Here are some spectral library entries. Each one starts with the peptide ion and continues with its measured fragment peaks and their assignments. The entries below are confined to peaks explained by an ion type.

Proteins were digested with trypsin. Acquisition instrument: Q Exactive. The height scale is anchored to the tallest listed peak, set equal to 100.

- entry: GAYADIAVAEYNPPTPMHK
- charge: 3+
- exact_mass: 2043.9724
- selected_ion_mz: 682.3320
     mass        RA     label
  143.118         3 int AV-28
  147.113         5        y1
  171.113         6    int AV
  173.093         3 int AE-28
  185.129         2    int IA
  201.087         3    int AE
  201.123         7 int DI-28
  207.113         6 int AY-28
  229.119         7    int DI
  235.108         5    int AY
  242.151         2   int AVA
  266.162         2     y2-18
  278.114         3    int YN
  284.172         7        y2
  292.129        11        b3
  300.156        16   int ADI
  350.135        13   int YAD
  364.150         2   int AEY
  371.194         8  int ADIA
  399.226         3  int DIAV
  460.184         2     b5-18
  478.197         4        b5
  494.255         2     y4-18
  512.266        21        y4
  661.313         9 int PPTPMH
  692.358         4     y6-18
  710.367        12        y6
  789.412         7     y7-18
  807.419       100        y7
  904.439         4     y8-17
  921.461        16        y8
 1084.525        11        y9
 1213.569         9       y10
 1284.608        23       y11
 1383.671         5       y12
//
Assignment confidence: confident

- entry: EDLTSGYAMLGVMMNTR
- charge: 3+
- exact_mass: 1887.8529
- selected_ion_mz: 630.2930
     mass        RA     label
  136.076        11 Y immonium
  175.119         9        y1
  187.144         3 int LT-28
  215.139         2    int LT
  217.135         4 int ML-28
  227.066         2     b2-18
  245.077         6        b2
  245.129         3    int ML
  259.140         4     y2-17
  288.138         2   int GVM
  292.129         1   int GYA
  308.124         3   int SGY
  373.183         2     y3-17
  379.162         1  int SGYA
  390.209         7        y3
  441.199         6     b4-18
  521.251        33        y4
  585.251         2     b6-18
  652.291        53        y5
  748.317         4     b7-18
  751.360        20        y6
  791.354         2     y7-17
  808.381       100        y7
  819.352        10     b8-18
  837.359         4        b8
  921.464        28        y8
  950.401         2     b9-18
  968.400         2        b9
 1052.500         6        y9
 1123.536         2       y10
//
Assignment confidence: confident

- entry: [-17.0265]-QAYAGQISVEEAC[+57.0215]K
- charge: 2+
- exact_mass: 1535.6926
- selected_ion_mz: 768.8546
     mass        RA     label
  129.066         9    int AG
  129.103        13     y1-18
  130.086         5     y1-17
  136.076        54 Y immonium
  147.113         8        y1
  186.087        10    int GQ
  187.108         4    int SV
  207.113         4 int AY-28
  235.108         6    int AY
  257.124        17   int AGQ
  289.134         5     y2-18
  307.143        30        y2
  318.145        16        a3
  330.130         4   int EEA
  346.140        64        b3
  378.180        20        y3
  389.182        12        a4
  417.177        45        b4
  420.189         6  int YAGQ
  446.205         4        a5
  459.220         2  y8-18^2+
  474.198        28        b5
  489.213         3     y4-18
  507.223        25        y4
  602.259        10        b6
  618.257         6     y5-18
  636.265        32        y5
  715.341         3        b7
  735.334        24        y6
  822.367       100        y7
  935.450        48        y8
 1046.478         8     y9-17
 1063.507         3        y9
 1103.502         2    y10-17
 1120.534        31       y10
//
Assignment confidence: confident

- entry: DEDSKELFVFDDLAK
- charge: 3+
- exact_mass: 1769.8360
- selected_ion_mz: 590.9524
     mass        RA     label
  129.103        34     y1-18
  130.086         9     y1-17
  147.113        16        y1
  185.129         3    int LA
  201.124         5     y2-17
  215.139         3 int EL-28
  217.082        23        a2
  218.150        16        y2
  219.149         7 int FV-28
  229.119         3    int DL
  243.134         5    int EL
  245.077        12        b2
  247.144         4    int FV
  258.145         3    int KE
  331.234         9        y3
  332.110        10        a3
  344.147         7   int DDL
  360.105         4        b3
  378.129        28   int FDD
  415.181         4  int DDLA
  446.262        16        y4
  447.135         3        b4
  460.205         3  int EDSK
  477.200         6  int VFDD
  491.215         6  int FDDL
  557.224         3     b5-18
  561.289        34        y5
  575.233         6        b5
  686.266        14     b6-18
  704.275        29        b6
  708.356       100        y6
  807.426        38        y7
  817.357        31        b7
  954.492        17        y8
  964.428        15        b8
//
Assignment confidence: confident

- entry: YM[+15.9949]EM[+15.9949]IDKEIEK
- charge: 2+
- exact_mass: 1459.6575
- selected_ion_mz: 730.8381
     mass        RA     label
  129.103        61     y1-18
  130.086        41     y1-17
  136.076        87 Y immonium
  147.113        49        y1
  247.108        47     b2-64
  258.145        57     y2-18
  276.156        42        y2
  311.106        32        b2
  376.151        15     b3-64
  440.148        13        b3
  518.282        15        y4
  523.188        14     b4-64
  646.378        33        y5
  761.406        56        y6
  874.486        18        y7
  957.523        19     y8-64
 1008.429        19     b8-64
 1086.563       100     y9-64
 1150.560        20        y9
 1233.601        45    y10-64
//
Assignment confidence: confident